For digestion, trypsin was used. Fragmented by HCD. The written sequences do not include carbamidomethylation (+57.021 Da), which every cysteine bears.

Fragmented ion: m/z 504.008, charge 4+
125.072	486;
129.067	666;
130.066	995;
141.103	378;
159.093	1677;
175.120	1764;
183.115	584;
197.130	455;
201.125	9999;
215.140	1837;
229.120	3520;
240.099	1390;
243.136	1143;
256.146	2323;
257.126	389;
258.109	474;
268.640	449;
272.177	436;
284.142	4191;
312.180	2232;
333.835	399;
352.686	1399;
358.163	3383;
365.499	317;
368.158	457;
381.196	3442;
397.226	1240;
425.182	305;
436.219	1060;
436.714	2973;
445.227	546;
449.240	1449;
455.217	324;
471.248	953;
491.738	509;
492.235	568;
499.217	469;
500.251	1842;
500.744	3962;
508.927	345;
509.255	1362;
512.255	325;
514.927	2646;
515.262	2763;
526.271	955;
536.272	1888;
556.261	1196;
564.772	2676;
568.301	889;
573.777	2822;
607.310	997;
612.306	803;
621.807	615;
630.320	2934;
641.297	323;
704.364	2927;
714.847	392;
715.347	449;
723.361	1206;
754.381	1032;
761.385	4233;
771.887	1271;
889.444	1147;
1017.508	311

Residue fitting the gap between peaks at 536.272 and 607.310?
The gap amounts to 71.038; the matching residue is alanine (A) at residue mass 71.037.

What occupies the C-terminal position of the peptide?
R, that is, arginine.

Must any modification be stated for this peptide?
No, there is none to report.

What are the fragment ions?
159.093 Imm-W
175.120 y1
201.125 a2
215.140 LE-CO internal
229.120 b2
240.099 EQ-H2O internal
243.136 LE internal
256.146 PW-CO internal
257.126 QQ internal
258.109 EQ internal
268.640 y4(2+)
284.142 PW internal
312.180 y2
352.686 y6(2+)
358.163 b3
381.196 y7(2+)
397.226 LPW internal
436.219 y8-H2O(2+)
436.714 y8-NH3(2+)
445.227 y8(2+)
449.240 y3
471.248 b4
500.251 y9-H2O(2+)
500.744 y9-NH3(2+)
509.255 y9(2+)
514.927 y13(3+)
515.262 y13(3+) M+1
526.271 ELPW internal
536.272 y4
564.772 y10-H2O(2+)
568.301 b5
573.777 y10(2+)
607.310 y5
621.807 y11-NH3(2+)
630.320 y11(2+)
704.364 y6
714.847 y12-NH3(2+)
715.347 y12-NH3(2+) M+1
723.361 y12(2+)
754.381 b6
761.385 y7
771.887 y13(2+)
889.444 y8
1017.508 y9

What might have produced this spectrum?
DLELPWLEQQGPASHHR (99%)

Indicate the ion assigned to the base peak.
The ion at m/z 201.125 is a2, corresponding to the first 2 residues (DL), charge 1+, minus CO.

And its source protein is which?
Gastrin (GAST, P01350), residues 41 to 57.

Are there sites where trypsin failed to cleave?
There are none.